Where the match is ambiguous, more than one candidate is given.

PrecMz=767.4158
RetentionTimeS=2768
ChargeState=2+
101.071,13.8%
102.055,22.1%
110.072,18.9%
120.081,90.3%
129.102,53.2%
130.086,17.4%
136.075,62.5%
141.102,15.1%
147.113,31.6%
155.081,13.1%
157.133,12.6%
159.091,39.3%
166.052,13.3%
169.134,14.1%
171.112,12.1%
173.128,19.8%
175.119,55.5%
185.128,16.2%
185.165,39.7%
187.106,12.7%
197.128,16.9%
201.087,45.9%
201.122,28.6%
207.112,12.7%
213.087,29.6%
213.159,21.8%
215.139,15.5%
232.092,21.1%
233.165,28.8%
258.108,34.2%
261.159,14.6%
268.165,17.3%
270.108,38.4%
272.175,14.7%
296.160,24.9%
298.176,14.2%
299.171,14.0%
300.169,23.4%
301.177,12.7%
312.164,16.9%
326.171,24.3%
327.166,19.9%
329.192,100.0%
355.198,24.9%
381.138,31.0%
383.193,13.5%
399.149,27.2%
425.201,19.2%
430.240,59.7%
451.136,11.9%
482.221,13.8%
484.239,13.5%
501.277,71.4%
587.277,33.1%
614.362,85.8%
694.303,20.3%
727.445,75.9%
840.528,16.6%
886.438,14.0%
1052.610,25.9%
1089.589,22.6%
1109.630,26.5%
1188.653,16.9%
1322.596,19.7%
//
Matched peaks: 175.119 [y1 +R], 329.192 [y3 +PG], 430.240 [y4 +T], 501.277 [y5 +A], 614.362 [y6 +I], 1052.610 [y10], 1109.630 [y11 +G], 296.160 [b3 +(pyro)-QLA], 425.201 [b4 +E], 482.221 [b5 +G], 312.164 [y3-NH3], 207.112 [b2-H2O], 197.128 [a2], 268.165 [a3], 258.108 [int. AEG], 327.166 [int. ATPG], 101.071 [imm. Q], 102.055 [imm. E]
Peptide: (pyro)-QLAEGPEIVIATPGR, strong, 95%
Formula: C68H112N18O22 | Intensity explained: 35% | Bonds covered: 8 of 14 | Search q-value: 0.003

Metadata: The sample originates from Prorocentrum donghaiense. The sample: material: cells (field phytoplankton); setting: coastal sea, dinoflagellate bloom area; extract: tryptic peptides, high-pH reversed-phase fraction. The enzyme used for digestion was trypsin. Data were collected with HCD fragmentation on Q Exactive HF.